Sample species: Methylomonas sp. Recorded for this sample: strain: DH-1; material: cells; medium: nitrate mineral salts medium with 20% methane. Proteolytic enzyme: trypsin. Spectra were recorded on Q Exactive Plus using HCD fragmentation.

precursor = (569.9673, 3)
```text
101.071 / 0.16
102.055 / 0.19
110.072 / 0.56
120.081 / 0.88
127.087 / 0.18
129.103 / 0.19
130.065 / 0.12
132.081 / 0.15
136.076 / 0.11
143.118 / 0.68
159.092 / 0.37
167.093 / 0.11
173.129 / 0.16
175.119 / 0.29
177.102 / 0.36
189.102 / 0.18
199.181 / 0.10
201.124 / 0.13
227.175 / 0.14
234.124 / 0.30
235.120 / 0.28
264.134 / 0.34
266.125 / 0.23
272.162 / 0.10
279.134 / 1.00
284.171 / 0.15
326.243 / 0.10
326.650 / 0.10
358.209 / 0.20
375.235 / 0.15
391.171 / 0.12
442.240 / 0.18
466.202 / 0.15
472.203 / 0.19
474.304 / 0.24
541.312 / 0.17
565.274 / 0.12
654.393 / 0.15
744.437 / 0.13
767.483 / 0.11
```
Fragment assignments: y_2 284.17, y_4 442.24, y_5 541.31, y_6 654.39, y_7 767.48, b_4 472.20, y_1-H2O 129.10, y_7-H2O 2+ 375.24, a_1 143.12, a_2 272.16, int(LLV) 326.24, imm E 102.06, imm H 110.07
Ranked matches: {"[Carbamidomethyl]-IEGDPTEAALLVSAHK": "40%"}
Neutral mass: 1706.880 Da